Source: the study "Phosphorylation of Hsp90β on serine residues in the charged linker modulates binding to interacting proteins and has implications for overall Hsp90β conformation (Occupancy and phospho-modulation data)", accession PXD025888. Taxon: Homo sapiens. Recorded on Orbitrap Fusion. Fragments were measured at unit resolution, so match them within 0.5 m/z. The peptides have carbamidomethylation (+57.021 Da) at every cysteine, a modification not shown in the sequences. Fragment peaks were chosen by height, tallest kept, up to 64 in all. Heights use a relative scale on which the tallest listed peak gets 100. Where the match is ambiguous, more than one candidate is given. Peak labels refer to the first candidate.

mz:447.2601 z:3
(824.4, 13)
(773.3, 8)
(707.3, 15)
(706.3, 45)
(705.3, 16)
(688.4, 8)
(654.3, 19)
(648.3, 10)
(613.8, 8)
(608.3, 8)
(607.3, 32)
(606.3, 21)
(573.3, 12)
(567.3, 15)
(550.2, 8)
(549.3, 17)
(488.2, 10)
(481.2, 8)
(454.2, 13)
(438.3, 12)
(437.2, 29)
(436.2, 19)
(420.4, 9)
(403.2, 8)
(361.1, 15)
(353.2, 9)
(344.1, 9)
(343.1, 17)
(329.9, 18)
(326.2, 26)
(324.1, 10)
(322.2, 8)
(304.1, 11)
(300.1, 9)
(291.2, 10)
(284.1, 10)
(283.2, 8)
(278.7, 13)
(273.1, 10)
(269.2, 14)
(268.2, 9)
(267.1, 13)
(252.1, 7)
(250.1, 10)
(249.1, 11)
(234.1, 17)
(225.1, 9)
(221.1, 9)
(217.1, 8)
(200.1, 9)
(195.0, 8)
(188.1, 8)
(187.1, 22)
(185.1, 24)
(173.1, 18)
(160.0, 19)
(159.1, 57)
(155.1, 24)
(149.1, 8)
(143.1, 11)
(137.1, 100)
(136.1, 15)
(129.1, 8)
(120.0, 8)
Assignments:
y1-H2O: 137.1
y1: 155.1
y2-NH3: 252.1
y2: 269.2
y5^2: 284.1
y3: 326.2
y4-H2O: 436.2
y4-NH3: 437.2
y4: 454.2
y9^2: 481.2
y5-H2O: 549.3
y5-H2O M+1: 550.2
y5: 567.3
b5: 573.3
y11^2: 613.8
y6: 654.3
b7: 773.3
y8: 824.4
Peptide call: LK(+8)EHGLSIQGNK(+8)
Estimated confidence: secure, 99%
Modifications: a heavy SILAC label on K2 and a heavy SILAC label on K12; Calculated monoisotopic mass: 1338.7590 Da; Mass error: -0.4 ppm; Cleavages seen: 10 of 11; Protein: E3 ubiquitin-protein ligase RAD18 (RAD18, Q9NS91); Position in protein: 260-271; Organism: Homo sapiens; Residues the ladder does not order: K2-E3